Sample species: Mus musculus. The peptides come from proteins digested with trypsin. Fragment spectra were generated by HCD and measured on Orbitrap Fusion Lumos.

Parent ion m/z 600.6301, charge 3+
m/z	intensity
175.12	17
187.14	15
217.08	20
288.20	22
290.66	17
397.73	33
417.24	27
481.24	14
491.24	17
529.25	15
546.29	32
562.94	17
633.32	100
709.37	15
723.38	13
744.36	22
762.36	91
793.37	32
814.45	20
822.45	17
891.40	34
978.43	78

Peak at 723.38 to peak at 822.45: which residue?
Spacing 99.07 -> valine (V), residue mass 99.07.

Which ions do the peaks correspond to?
y1 +R: 175.12
y2 +L: 288.20
y3 +E: 417.24
y4 +E: 546.29
y5 +S: 633.32
y6 +E: 762.36
y7 +E: 891.40
y8 +S: 978.43
y12²⁺: 793.37
b4: 481.24
b5 +K[GG]: 723.38
b6 +V: 822.45
y4-NH3: 529.25
y6-H2O: 744.36
a2: 187.14
internal SE: 217.08

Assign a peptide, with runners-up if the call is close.
ITHEK[GG]VSEESEELR
Estimated probability: 99%